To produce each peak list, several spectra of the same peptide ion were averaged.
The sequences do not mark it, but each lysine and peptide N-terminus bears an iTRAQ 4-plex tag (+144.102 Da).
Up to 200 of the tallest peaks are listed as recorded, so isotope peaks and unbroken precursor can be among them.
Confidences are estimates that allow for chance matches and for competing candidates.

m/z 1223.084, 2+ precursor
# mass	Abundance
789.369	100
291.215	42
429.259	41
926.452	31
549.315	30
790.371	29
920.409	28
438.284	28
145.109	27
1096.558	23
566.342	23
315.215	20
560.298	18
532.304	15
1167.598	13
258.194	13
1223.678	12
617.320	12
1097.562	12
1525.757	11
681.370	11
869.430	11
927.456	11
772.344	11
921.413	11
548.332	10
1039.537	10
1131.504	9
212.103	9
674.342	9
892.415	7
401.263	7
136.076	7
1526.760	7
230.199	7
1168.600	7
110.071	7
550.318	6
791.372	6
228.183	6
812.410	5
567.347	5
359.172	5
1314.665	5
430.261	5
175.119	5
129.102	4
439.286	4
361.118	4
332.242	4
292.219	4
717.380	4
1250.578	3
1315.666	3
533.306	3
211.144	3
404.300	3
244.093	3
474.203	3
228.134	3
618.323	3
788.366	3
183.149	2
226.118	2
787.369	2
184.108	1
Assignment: LGNMGGDMPNFAGLGGMDQFK
P(correct): 99%
Close rivals: none
Mods: only the fixed ones | Bonds covered: 19 of 20
Ion assignments:
145.109	whole tag
184.108	internal-PN-CO
212.103	internal-PN
228.134	internal-GLG
230.199	a1
244.093	internal-DQ
258.194	b1
291.215	y1
292.219	y1 isotope
315.215	b2
359.172	internal-PNF
361.118	internal-MGGD
401.263	a3
429.259	b3
430.261	b3 isotope
438.284	y2
439.286	y2 isotope
532.304	a4
533.306	a4 isotope
548.332	y3-H2O
549.315	y3-NH3
550.318	y3-NH3 isotope
560.298	b4
566.342	y3
567.347	y3 isotope
617.320	b5
618.323	b5 isotope
674.342	b6
681.370	y4
772.344	b7-NH3
789.369	b7
790.371	b7 isotope
791.372	b7 2nd isotope
812.410	y5
869.430	y6
892.415	a8
920.409	b8
921.413	b8 isotope
926.452	y7
927.456	y7 isotope
1039.537	y8
1096.558	y9
1097.562	y9 isotope
1131.504	b10
1167.598	y10
1168.600	y10 isotope
1314.665	y11
1315.666	y11 isotope
1525.757	y13
1526.760	y13 isotope

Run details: Taxon: Plasmodium falciparum. The peptide ions were fragmented by HCD.